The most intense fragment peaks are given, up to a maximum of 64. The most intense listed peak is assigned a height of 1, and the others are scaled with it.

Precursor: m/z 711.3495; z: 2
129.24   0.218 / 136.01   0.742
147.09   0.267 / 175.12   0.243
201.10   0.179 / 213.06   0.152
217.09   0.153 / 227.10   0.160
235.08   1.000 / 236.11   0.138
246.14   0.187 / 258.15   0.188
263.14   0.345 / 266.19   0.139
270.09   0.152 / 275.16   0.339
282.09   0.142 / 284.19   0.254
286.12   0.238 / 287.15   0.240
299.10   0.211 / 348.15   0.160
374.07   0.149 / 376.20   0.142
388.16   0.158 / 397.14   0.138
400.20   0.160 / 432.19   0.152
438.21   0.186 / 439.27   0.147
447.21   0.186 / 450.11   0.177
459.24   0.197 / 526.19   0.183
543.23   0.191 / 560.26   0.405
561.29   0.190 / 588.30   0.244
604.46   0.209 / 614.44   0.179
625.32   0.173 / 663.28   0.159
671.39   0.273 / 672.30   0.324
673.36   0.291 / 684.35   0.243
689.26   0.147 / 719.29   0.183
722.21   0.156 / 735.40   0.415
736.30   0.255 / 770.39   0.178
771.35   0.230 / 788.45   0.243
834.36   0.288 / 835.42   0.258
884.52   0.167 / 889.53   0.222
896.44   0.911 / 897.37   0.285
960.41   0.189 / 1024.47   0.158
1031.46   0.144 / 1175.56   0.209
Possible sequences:
#1 DSNGTLVM(ox)EALQK [90%]
PTMs: oxidation on M8 | Molecular formula: C58H100N16O23S | Calculated monoisotopic mass: 1420.6868 Da | Matched intensity: 23% | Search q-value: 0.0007 | From protein: Fungal lipase-type domain-containing protein (Tery_3825, Q10Y05) | Location: 176-188 | Protein's organism: Trichodesmium erythraeum | Measured neutral mass: 1420.684 Da | Order not shown by the fragments: D1-G4, T5-V7, M8-E9
Peak identities:
129.24   0.218 n/a / 136.01   0.742 n/a
147.09   0.267 y1 / 175.12   0.243 a2
201.10   0.179 n/a / 213.06   0.152 n/a
217.09   0.153 n/a / 227.10   0.160 n/a
235.08   1.000 n/a / 236.11   0.138 n/a
246.14   0.187 n/a / 258.15   0.188 y2-NH3
263.14   0.345 n/a / 266.19   0.139 n/a
270.09   0.152 n/a / 275.16   0.339 y2
282.09   0.142 n/a / 284.19   0.254 n/a
286.12   0.238 n/a / 287.15   0.240 n/a
299.10   0.211 b3-H2O / 348.15   0.160 n/a
374.07   0.149 b4 / 376.20   0.142 n/a
388.16   0.158 y3 / 397.14   0.138 n/a
400.20   0.160 n/a / 432.19   0.152 n/a
438.21   0.186 n/a / 439.27   0.147 n/a
447.21   0.186 a5 / 450.11   0.177 n/a
459.24   0.197 y4 / 526.19   0.183 n/a
543.23   0.191 n/a / 560.26   0.405 a6
561.29   0.190 n/a / 588.30   0.244 y5 or b6
604.46   0.209 n/a / 614.44   0.179 n/a
625.32   0.173 n/a / 663.28   0.159 n/a
671.39   0.273 n/a / 672.30   0.324 n/a
673.36   0.291 n/a / 684.35   0.243 n/a
689.26   0.147 n/a / 719.29   0.183 n/a
722.21   0.156 n/a / 735.40   0.415 y6
736.30   0.255 y6 iso1 / 770.39   0.178 n/a
771.35   0.230 n/a / 788.45   0.243 n/a
834.36   0.288 b8 or y7 / 835.42   0.258 n/a
884.52   0.167 n/a / 889.53   0.222 n/a
896.44   0.911 n/a / 897.37   0.285 n/a
960.41   0.189 n/a / 1024.47   0.158 n/a
1031.46   0.144 n/a / 1175.56   0.209 n/a

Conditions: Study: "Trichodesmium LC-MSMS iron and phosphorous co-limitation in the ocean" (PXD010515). The analysed material came from Trichodesmium erythraeum IMS101. Sample details: strain: IMS101. Cleavage enzyme: trypsin. The experiment used Orbitrap Fusion as its mass spectrometer. Expect fragment mass errors of up to 0.5 m/z.